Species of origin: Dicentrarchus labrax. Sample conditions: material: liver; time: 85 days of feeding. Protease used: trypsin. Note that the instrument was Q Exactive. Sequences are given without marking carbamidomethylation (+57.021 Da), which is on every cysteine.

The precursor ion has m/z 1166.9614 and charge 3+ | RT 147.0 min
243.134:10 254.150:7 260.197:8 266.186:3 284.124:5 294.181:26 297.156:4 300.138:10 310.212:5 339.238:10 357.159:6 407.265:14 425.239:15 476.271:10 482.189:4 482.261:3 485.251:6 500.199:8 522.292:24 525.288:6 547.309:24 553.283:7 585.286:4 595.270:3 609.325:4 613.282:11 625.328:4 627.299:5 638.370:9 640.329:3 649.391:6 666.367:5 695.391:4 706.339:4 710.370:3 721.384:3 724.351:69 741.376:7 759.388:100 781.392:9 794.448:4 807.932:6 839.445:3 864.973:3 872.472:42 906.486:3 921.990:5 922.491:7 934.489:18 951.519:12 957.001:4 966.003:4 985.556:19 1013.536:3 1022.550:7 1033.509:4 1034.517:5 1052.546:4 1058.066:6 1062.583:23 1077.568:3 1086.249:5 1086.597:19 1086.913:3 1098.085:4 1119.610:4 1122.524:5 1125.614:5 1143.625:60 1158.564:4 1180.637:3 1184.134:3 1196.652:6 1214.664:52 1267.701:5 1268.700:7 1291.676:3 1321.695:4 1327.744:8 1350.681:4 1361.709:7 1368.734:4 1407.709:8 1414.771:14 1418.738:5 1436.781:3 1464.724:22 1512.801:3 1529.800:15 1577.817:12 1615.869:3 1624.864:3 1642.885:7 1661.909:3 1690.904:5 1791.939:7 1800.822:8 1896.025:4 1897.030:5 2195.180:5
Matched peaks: b2 at 243.134, internal GPV at 254.150, y2 at 260.197, internal PDA at 284.124, internal PPV at 294.181, internal PMA at 300.138, internal PVL at 310.212, internal PLK at 339.238, internal PMAG at 357.159, internal PPVL at 407.265, internal PVLD at 425.239, y4 at 476.271, internal PDASE at 500.199, internal PPVLD at 522.292, y5 at 547.309, internal PMAGPV at 553.283, internal PPVLDS at 609.325, internal PDASEL at 613.282, internal PVLDSD at 627.299, internal PLKPMA at 638.370, b6 at 649.391, y7-18 at 741.376, y7 at 759.388, y8 at 872.472, y9 at 985.556, b21-18(2+) at 1077.568, y32(3+) at 1086.249, y10 at 1086.597, y22(2+) at 1098.085, y11-18 at 1125.614, y11 at 1143.625, y12-18 at 1196.652, y12 at 1214.664, y13 at 1327.744, y14 at 1414.771, y15 at 1529.800, y16-18 at 1624.864, y16 at 1642.885, y19 at 1896.025, y19 13C at 1897.030, y22 at 2195.180
Suggested sequence: LEPPVLDSDPLKPMAGPVLDSLAGTLLPDASELK
Reliability: confident
Elemental formula: C157H260N36O51S
Precursor mass error: +1.3 ppm
Intensity explained: 60%
Backbone bonds with an ion: 17 of 33
Neutral mass: 3497.862 Da